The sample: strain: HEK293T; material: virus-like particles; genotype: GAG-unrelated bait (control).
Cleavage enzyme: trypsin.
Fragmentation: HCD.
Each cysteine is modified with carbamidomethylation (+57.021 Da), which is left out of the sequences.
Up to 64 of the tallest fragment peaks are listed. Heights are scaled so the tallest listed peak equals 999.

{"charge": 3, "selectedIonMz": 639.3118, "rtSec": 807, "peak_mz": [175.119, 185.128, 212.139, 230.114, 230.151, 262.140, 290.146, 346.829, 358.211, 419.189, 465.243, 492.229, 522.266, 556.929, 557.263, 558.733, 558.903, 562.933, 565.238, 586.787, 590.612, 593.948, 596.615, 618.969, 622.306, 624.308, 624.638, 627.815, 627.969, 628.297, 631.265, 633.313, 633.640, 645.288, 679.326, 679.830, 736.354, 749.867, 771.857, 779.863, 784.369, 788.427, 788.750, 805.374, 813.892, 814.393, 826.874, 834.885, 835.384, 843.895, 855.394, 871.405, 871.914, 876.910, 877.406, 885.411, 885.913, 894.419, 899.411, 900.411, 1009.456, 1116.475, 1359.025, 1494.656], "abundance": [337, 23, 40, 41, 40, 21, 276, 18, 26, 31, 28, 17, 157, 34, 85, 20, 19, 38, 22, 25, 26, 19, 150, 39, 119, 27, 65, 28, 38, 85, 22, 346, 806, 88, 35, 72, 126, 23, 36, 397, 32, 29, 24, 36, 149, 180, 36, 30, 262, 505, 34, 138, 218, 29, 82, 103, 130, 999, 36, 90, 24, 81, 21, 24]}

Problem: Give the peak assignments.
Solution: y1 +R (175.119); y2 +D (290.146); y3 +E (419.189); y5 +PE (645.288); y7^2 +KR (465.243); y8^2 +N (522.266); y9^2 +E (586.787); y10^2 +A (622.306); y11^2 +N (679.326); y12^2 +N (736.354); y13^2 +S (779.863); y14^2 +Q (843.895); y14^3 (562.933); y15^2 +T (894.419); y15^3 (596.615); b2 +KT (230.151); b3 +Q (358.211); b14^2 (813.892); b15^2 +D (871.405); y14-H2O^2 (834.885); y14-NH3^2 (835.384); y15-H2O^2 (885.411); y15-NH3^2 (885.913); b2-H2O (212.139); b8-H2O (855.394); b11-NH3^2 (627.815); b14-NH3^2 (805.374); precursor-H2O^3 (633.313); precursor-NH3^3 (633.640); int(TQ) (230.114); b14^2 13C (814.393); b15^2 13C (871.914)

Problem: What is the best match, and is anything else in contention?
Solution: KTQSNNAENKRPEEDR
Estimated probability: 99%